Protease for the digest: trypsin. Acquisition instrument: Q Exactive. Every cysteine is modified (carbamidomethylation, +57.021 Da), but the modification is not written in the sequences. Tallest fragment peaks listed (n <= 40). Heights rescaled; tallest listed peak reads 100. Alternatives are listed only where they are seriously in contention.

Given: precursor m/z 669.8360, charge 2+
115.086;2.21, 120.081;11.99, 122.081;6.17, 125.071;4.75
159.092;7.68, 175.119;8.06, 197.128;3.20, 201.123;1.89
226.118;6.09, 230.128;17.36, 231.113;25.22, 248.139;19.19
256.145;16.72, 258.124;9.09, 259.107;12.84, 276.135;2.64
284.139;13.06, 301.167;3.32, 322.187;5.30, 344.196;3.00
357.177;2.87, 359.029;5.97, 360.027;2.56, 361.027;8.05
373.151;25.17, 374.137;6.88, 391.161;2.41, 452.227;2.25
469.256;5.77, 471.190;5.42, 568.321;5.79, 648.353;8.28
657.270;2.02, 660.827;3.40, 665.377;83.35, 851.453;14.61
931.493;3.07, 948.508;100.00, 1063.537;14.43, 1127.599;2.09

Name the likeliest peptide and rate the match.
1. QFDPWPVFFR - 99%

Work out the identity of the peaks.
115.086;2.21 [none], 120.081;11.99 [imm. F], 122.081;6.17 [none], 125.071;4.75 [none]
159.092;7.68 [imm. W], 175.119;8.06 [y1], 197.128;3.20 [internal-PV], 201.123;1.89 [none]
226.118;6.09 [none], 230.128;17.36 [none], 231.113;25.22 [none], 248.139;19.19 [a2]
256.145;16.72 [internal-PW-CO], 258.124;9.09 [b2-H2O], 259.107;12.84 [b2-NH3], 276.135;2.64 [b2]
284.139;13.06 [internal-PW], 301.167;3.32 [none], 322.187;5.30 [y2], 344.196;3.00 [internal-PVF]
357.177;2.87 [none], 359.029;5.97 [none], 360.027;2.56 [none], 361.027;8.05 [none]
373.151;25.17 [b3-H2O], 374.137;6.88 [b3-NH3], 391.161;2.41 [b3], 452.227;2.25 [y3-NH3]
469.256;5.77 [y3], 471.190;5.42 [b4-NH3], 568.321;5.79 [y4], 648.353;8.28 [y5-NH3]
657.270;2.02 [b5-NH3], 660.827;3.40 [p-H2O++], 665.377;83.35 [y5], 851.453;14.61 [y6]
931.493;3.07 [none], 948.508;100.00 [y7], 1063.537;14.43 [y8], 1127.599;2.09 [none]

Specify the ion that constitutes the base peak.
m/z 948.508 corresponds to y7, i.e. the last 7 residues (PWPVFFR), charge 1+.

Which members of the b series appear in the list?
b2 and b3.

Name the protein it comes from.
Mitochondrial ATP synthase 6 kDa subunit (A0A3Q7INB0), residues 3 to 12.